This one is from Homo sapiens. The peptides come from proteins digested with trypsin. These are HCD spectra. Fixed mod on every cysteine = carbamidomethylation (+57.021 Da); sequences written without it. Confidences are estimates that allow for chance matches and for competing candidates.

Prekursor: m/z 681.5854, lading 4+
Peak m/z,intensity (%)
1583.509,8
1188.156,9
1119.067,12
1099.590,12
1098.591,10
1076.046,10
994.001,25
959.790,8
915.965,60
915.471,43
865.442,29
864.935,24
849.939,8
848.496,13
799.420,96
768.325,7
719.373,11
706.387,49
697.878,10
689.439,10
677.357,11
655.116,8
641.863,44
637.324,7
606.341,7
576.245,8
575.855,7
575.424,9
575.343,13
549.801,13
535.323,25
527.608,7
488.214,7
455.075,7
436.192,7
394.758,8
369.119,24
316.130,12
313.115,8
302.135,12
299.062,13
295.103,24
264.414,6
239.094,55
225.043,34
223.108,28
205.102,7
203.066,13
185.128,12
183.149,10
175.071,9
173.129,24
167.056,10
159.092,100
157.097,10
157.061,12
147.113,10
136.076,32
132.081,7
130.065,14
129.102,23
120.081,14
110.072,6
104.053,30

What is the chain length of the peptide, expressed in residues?
The peptide has 23 residues.

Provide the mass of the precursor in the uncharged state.
The neutral mass is 2722.312 Da, from (m/z − 1.00728) × 4.

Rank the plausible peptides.
SDVWSYGVTMWEALSYGQKPYKK (99%)

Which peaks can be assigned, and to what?
104.053 Imm-M, 129.102 y1-H2O, 136.076 Imm-Y, 147.113 y1, 157.097 int GV, 159.092 Imm-W, 175.071 a2, 185.128 int AL, 203.066 b2, 302.135 b3, 316.130 int WE, 488.214 b4, 535.323 y4, 549.801 y9²⁺, 606.341 y10²⁺, 641.863 y11²⁺, 706.387 y12²⁺, 799.420 y13²⁺, 848.496 y7, 864.935 y14²⁺, 865.442 y14²⁺ isotope, 915.471 y15²⁺, 915.965 y15²⁺ isotope, 1098.591 y9, 1099.590 y9 isotope